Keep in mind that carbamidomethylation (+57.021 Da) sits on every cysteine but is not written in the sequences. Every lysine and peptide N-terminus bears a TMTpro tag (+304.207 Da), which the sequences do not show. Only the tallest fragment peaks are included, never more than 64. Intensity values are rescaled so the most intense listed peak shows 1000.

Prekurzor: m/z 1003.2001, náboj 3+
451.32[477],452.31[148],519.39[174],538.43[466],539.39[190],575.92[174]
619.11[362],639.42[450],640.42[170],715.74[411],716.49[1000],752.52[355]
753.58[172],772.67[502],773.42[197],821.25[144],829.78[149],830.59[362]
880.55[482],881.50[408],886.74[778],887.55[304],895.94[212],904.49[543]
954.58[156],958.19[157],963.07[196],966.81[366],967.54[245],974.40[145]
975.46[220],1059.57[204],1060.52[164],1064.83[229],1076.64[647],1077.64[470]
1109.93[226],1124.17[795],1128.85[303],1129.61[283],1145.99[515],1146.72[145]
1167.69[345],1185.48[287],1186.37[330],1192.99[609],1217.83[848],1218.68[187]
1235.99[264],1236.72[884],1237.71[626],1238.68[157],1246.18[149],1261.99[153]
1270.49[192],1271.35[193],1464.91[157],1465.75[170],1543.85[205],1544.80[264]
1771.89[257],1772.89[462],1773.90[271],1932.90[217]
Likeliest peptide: M(ox)FMSELSGNIIDICPVGALTSK [55%] / MFM(ox)SELSGNIIDICPVGALTSK [40%]
From protein: NADH-ubiquinone oxidoreductase 75 kDa subunit, mitochondrial (NDUFS1, P28331)
Protein positions: 213-234
Fragment ions (first sequence): 451.32 is y1 | 538.43 is y2 | 639.42 is y3 | 752.52 is y4 | 880.55 is y6 | 1076.64 is y8 | 1236.72 is y9 | 619.11 is y9²⁺ | 1464.91 is y11 | 975.46 is y16²⁺ | 1059.57 is b6 | 1543.85 is b11 | 772.67 is b11²⁺ | 829.78 is b12²⁺ | 1771.89 is b13 | 886.74 is b13²⁺ | 966.81 is b14²⁺ | 1064.83 is b16²⁺ | 1128.85 is b18²⁺ | 1235.99 is b20²⁺ | 1185.48 is b8-H2O or b19²⁺ | 539.39 is y2 iso1 | 640.42 is y3 iso1 | 753.58 is y4 iso1 | 1060.52 is b6 iso1 | 1077.64 is y8 iso1 | 1237.71 is y9 iso1 | 1465.75 is y11 iso1

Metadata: Derived from Homo sapiens. Conditions of this sample: material: retina (macular punch inferior to fovea); mixed in multiplex: post-mortem interval 12 h and 18 h, 7 donors; fraction: high pH fraction 32% acetonitrile. The protease here was trypsin. The instrument in this experiment was Orbitrap Eclipse; ions were fragmented by CID. Fragment tolerance: 0.5 m/z.